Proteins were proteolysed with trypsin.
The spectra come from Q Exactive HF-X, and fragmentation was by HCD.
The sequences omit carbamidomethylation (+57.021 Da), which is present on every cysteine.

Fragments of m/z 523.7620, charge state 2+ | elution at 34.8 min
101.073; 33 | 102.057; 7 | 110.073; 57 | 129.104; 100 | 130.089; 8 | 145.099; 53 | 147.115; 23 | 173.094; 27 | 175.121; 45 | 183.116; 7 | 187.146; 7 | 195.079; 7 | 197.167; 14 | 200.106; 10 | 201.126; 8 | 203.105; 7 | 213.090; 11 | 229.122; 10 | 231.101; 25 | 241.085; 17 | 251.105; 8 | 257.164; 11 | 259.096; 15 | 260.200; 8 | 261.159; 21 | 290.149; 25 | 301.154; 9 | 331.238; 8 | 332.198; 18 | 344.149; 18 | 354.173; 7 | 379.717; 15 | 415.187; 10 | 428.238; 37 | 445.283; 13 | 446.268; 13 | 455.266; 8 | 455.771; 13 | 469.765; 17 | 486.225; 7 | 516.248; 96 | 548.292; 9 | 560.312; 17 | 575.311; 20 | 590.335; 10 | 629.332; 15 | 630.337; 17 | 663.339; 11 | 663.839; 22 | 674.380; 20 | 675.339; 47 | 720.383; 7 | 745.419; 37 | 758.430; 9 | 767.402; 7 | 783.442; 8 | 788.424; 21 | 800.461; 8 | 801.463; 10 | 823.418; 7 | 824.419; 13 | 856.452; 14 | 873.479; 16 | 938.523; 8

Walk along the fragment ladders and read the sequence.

Precursor (2+) at m/z 523.7620: neutral mass 1045.509 Da.

y series, reading in from the C-terminus, initial value water plus a proton (19.018):
y1 147.115: +128.097 = K
y2 261.159: +114.044 = N
y3 332.198: +71.039 = A
y4 445.283: +113.085 = L/I
y5 560.312: +115.029 = D
y6 675.339: +115.027 = D
y7 788.424: +113.085 = L/I
Gap between the last y ion and the whole peptide (MH+): 258.09 = perhaps E + E

Partial sequence: [gap 258.09]LDDLANK. L is written for L/I.

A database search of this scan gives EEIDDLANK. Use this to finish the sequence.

- EE: calculated 258.085, observed 258.09
Calculated mass 1045.493 Da; observed 1045.509 Da.

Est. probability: 99%
Assignments:
a1: 102.057
y1-18: 129.104
y1-17: 130.089
y1: 147.115
a2: 231.101
b2-18: 241.085
b2: 259.096
y2: 261.159
y3: 332.198
b3-18: 354.173
y4: 445.283
y5: 560.312
y6: 675.339
y7: 788.424
Likely co-fragmented peptide: KITETGLGHIPEDR, charge 3, m/z 522.62; its peaks: y1 175.121, y2 290.149, y4 516.248, y5 629.332, b8 800.461, y7 823.418